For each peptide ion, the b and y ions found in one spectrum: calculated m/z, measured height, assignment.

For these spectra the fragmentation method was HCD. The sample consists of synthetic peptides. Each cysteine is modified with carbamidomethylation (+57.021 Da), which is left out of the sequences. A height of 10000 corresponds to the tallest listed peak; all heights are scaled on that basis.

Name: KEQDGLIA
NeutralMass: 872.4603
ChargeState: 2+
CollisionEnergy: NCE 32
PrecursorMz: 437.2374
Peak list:
203.1390:2800 y2+
251.1188:300 b4++
258.1448:1100 b2+
279.6295:200 b5++
386.2034:1100 b3+
501.2303:1200 b4+
558.2518:2500 b5+
671.3359:10000 b6+
784.4199:800 b7+
//

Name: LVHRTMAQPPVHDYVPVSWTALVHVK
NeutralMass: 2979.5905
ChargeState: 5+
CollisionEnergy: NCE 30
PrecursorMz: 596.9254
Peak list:
147.1128:825 y1+
213.1598:619 b2+
246.1812:721 y2+
298.2000:309 y5++
333.7185:412 y6++
350.2187:825 b3+
383.2401:2371 y3+
384.2423:1134 y7++
469.2555:1237 b8++
477.2820:206 y8++
482.3085:2062 y4+
494.9260:1340 b13+++
506.3198:103 b4+
517.7819:206 b9++
520.7980:206 y9++
549.2805:2991 b14+++
582.3032:2783 b15+++
595.3926:2991 y5+
614.6542:309 b16+++
615.8424:206 b11++
617.3369:309 y16+++
618.8586:515 y11++
666.4297:4846 y6+
676.6876:206 b18+++
684.3719:619 b12++
738.4080:309 b6+
741.8854:1547 b13++
807.4379:309 y14++
823.4170:3401 b14++
872.9512:10000 b15++
921.4776:206 b16++
937.5037:1753 b8+
953.5567:721 y8+
971.0118:1031 b17++
1014.5278:412 b18++
1034.5564:103 b9+
1040.5887:928 y9+
1230.6776:309 b11+
//

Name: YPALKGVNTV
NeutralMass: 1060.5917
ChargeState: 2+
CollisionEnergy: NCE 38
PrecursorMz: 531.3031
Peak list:
118.0863:6899 y1+
219.1339:10000 y2+
261.1234:7002 b2+
332.1605:4299 b3+
333.1768:900 y3+
445.2445:2100 b4+
449.7715:2900 y9++
489.2667:700 y5+
573.3395:1500 b5+
617.3617:7900 y6+
630.3610:1200 b6+
729.4294:2300 b7+
730.4457:7202 y7+
801.4828:7900 y8+
843.4723:1801 b8+
898.5356:4099 y9+
//

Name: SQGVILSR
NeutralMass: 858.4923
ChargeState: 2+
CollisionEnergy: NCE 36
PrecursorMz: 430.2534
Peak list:
175.1190:2200 y1+
216.0979:3201 b2+
262.1510:1400 y2+
273.1194:2100 b3+
375.2350:2600 y3+
488.3191:4700 y4+
587.3875:1200 y5+
644.4090:10000 y6+
//

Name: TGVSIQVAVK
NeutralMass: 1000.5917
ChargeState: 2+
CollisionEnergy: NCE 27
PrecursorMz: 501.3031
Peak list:
147.1128:700 y1+
159.0764:2200 b2+
246.1812:400 y2+
258.1448:1600 b3+
317.2183:600 y3+
345.1768:400 b4+
372.7343:100 y7++
416.2867:500 y4+
422.2686:800 y8++
544.3453:1500 y5+
657.4294:1801 y6+
685.3879:100 b7+
744.4614:10000 y7+
756.4250:100 b8+
843.5298:1400 y8+
900.5513:1000 y9+
//

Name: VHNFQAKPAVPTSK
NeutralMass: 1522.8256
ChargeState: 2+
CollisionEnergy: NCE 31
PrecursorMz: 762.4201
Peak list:
147.1128:1000 y1+
234.1448:1899 y2+
237.1346:7598 b2+
335.1925:300 y3+
351.1775:3301 b3+
432.2453:10000 y4+
498.2459:1600 b4+
531.3137:400 y5+
626.3045:1801 b5+
644.3564:3201 y12++
697.3416:2000 b6+
699.4036:5698 y7+
712.8859:3899 y13++
825.4366:1600 b7+
827.4985:1000 y8+
898.5356:1300 y9+
993.5265:500 b9+
1026.5942:1300 y10+
1092.5948:5898 b10+
1173.6626:2000 y11+
1287.7056:3301 y12+
//

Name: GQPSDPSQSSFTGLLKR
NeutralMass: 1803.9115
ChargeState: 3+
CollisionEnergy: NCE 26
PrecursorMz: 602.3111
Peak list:
175.1190:200 y1+
186.0873:2100 b2+
416.2980:100 y3+
586.4035:200 y5+
660.8671:2800 y12++
687.4512:200 y6+
718.3806:800 y13++
761.8966:700 y14++
810.4230:10000 y15++
834.5196:200 y7+
921.5516:100 y8+
1008.5837:300 y9+
1320.7271:200 y12+
//

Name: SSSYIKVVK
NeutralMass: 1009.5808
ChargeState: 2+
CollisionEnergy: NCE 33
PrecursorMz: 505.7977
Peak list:
147.1128:8301 y1+
175.0713:6299 b2+
246.1812:3401 y2+
262.1034:700 b3+
293.7180:300 y5++
345.2496:3501 y3+
375.2496:2100 y6++
418.7657:6401 y7++
425.1667:1600 b4+
462.2816:4500 y8++
473.3446:5898 y4+
538.2507:1400 b5+
586.4286:7598 y5+
666.3457:500 b6+
749.4920:6201 y6+
765.4141:3601 b7+
836.5240:10000 y7+
864.4825:1600 b8+
923.5560:1300 y8+
//

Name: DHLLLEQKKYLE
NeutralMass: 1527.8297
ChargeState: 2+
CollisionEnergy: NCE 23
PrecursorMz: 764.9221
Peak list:
253.0931:2500 b2+
261.1445:500 y2+
366.1772:3000 b3+
479.2613:2000 b4+
552.3028:500 y4+
553.3218:1000 b9++
592.3453:1000 b5+
634.8535:3501 b10++
638.8792:500 y10++
691.3956:10000 b11++
707.4086:3501 y11++
721.3879:1000 b6+
937.4989:1000 y7+
1050.5830:1500 y8+
1163.6670:1000 y9+
1276.7511:500 y10+
//

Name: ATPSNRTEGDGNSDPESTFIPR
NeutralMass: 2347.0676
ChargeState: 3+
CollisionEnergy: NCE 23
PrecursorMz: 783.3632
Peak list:
173.0921:2444 b2+
272.1717:3111 y2+
385.2558:889 y3+
473.7533:9332 y8++
515.2334:444 b10++
531.2667:666 y9++
532.3242:889 y4+
600.7656:444 b12++
633.3719:1111 y5+
644.2816:889 b13++
701.7951:2222 b14++
720.4039:1555 y6+
750.3215:222 b15++
814.8428:444 b16++
849.4465:889 y7+
857.4112:889 b8+
858.3588:444 b17++
939.4348:222 y17++
946.4993:10000 y8+
982.4169:222 b19++
996.4563:444 y18++
1029.4596:666 b10+
1038.9589:444 b20++
1039.9723:666 y19++
1061.5262:1333 y9+
1086.4811:222 b11+
1088.4987:8663 y20++
1148.5582:889 y10+
1200.5239:444 b12+
1287.5560:444 b13+
1319.6227:222 y12+
1402.5829:2222 b14+
//

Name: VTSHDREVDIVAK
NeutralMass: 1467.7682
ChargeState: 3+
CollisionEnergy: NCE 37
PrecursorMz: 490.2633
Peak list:
147.1128:8101 y1+
201.1234:3101 b2+
218.1499:10000 y2+
317.2183:2300 y3+
348.6748:300 b6++
413.1961:600 b7++
430.3024:2200 y4+
462.7303:1400 b8++
465.2744:500 y8++
520.2438:7002 b9++
522.7878:900 y9++
545.3293:500 y5+
576.7858:1300 b10++
591.3173:1400 y10++
626.3200:200 b11++
634.8333:2700 y11++
644.3978:200 y6+
685.3572:2900 y12++
696.3423:300 b6+
773.4404:100 y7+
825.3849:400 b7+
929.5414:300 y8+
1039.4803:3201 b9+
1044.5684:200 y9+
1152.5643:2300 b10+
//

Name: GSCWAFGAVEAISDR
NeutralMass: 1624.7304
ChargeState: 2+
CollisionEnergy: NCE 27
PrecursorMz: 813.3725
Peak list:
175.1190:1000 y1+
290.1459:400 y2+
305.0914:2400 b3+
377.1779:2500 y3+
490.2620:1000 y4+
491.1707:600 b4+
561.2991:1700 y5+
562.2078:2100 b5+
661.3304:200 y12++
690.3417:2600 y6+
709.2762:800 b6+
741.3457:400 y13++
766.2977:200 b7+
789.4101:2800 y7+
837.3348:500 b8+
860.4472:2000 y8+
917.4687:10000 y9+
936.4033:300 b9+
1064.5371:9600 y10+
1135.5742:5698 y11+
1249.5670:200 b12+
1321.6536:1801 y12+
//

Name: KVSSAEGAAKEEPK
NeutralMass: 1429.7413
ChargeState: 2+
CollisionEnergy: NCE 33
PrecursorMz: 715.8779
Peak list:
147.1128:521 y1+
228.1707:1771 b2+
244.1656:10000 y2+
315.2027:834 b3+
373.2082:625 y3+
402.2347:417 b4+
473.2718:625 b5+
502.2508:938 y4+
529.7775:312 b11++
558.7802:312 y11++
594.2988:834 b12++
602.2962:6353 y12++
630.3457:1146 y5+
642.8251:1041 b13++
651.8304:2500 y13++
701.3828:938 y6+
730.3730:625 b8+
772.4199:521 y7+
801.4101:1041 b9+
829.4414:3126 y8+
929.5051:938 b10+
958.4840:2709 y9+
1029.5211:2187 y10+
1058.5476:1354 b11+
1116.5531:1979 y11+
1187.5902:5936 b12+
1203.5852:8856 y12+
1302.6536:2083 y13+
//